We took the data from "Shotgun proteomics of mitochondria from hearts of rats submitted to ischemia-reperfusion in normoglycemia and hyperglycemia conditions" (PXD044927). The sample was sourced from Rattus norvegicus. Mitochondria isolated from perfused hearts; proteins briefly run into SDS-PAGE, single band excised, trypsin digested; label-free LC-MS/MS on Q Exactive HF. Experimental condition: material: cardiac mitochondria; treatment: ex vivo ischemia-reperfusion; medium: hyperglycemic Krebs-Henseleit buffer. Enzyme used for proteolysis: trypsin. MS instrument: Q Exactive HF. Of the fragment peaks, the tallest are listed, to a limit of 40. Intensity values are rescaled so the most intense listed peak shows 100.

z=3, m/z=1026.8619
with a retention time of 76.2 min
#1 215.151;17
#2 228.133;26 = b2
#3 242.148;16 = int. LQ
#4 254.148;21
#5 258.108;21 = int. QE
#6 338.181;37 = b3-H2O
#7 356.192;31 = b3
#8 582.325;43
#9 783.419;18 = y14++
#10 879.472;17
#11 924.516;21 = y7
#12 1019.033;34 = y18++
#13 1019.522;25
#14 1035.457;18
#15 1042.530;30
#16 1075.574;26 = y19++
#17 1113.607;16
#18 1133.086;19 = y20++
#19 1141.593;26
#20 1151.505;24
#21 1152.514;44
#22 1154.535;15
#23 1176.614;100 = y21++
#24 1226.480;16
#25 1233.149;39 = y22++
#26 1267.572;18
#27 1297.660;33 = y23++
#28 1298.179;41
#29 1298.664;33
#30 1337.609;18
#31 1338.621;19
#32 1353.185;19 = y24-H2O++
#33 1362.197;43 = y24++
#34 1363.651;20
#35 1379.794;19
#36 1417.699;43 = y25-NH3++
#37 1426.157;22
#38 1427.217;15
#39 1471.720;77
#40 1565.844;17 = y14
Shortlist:
* NLQEEISDLTEQLGEGGKNVHELEKIR (prob. 90%)
Monoisotopic mass: 3077.5629 Da | Cleavages seen: 10 of 26 | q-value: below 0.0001 | Neutral mass: 3077.564 Da | Order not shown by the fragments: N1-L2, T10-L13, G14-V20, H21-R27